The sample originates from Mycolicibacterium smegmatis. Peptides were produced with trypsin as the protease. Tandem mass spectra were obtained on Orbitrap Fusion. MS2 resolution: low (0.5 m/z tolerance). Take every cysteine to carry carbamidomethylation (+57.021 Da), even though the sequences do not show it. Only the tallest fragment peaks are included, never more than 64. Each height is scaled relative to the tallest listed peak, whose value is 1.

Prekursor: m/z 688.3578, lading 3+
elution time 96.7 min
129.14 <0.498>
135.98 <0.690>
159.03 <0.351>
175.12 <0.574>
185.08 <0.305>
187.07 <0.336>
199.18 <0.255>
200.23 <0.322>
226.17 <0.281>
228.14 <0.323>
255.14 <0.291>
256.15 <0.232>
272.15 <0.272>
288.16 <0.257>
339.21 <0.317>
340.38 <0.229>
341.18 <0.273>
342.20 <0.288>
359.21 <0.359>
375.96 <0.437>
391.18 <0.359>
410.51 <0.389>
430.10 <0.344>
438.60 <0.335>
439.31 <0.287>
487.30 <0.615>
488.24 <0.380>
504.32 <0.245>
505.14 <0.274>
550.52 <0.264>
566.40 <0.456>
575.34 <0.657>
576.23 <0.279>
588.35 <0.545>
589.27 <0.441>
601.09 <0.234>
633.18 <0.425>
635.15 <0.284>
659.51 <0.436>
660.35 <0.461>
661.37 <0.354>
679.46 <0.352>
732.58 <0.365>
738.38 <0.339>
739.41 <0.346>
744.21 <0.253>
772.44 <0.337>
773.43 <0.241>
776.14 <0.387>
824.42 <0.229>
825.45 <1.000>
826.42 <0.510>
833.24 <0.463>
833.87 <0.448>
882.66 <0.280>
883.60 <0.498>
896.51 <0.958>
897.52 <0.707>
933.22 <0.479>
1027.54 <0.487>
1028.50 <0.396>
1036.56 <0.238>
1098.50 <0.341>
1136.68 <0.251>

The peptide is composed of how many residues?
Residues: 20.

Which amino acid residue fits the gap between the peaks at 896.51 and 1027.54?
The distance between the peaks is 131.03, which fits the residue mass of methionine (M), 131.04.

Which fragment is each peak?
175.12 is y1 +R, 391.18 is y3 +SE, 504.32 is y4 +L, 575.34 is y5 +A, 288.16 is y5^2+, 738.38 is y6 +Y, 825.45 is y7 +S, 896.51 is y8 +A, 1027.54 is y9 +M, 1098.50 is y10 +A, 228.14 is b2 +QV, 341.18 is b3 +L, 566.40 is b5 +PQ, 679.46 is b6 +L, 1036.56 is b11, 200.23 is a2, 135.98 is immonium Y, 576.23 is y5 isotope, 826.42 is y7 isotope, 897.52 is y8 isotope, 1028.50 is y9 isotope

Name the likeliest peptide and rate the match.
QVLPQLASGAAMASYALSER
Conf.: 0.99

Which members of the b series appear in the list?
b2, b3, b5, b6 and b11.

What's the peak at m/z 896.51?
m/z 896.51 corresponds to y8, i.e. the last 8 residues (ASYALSER), charge 1+.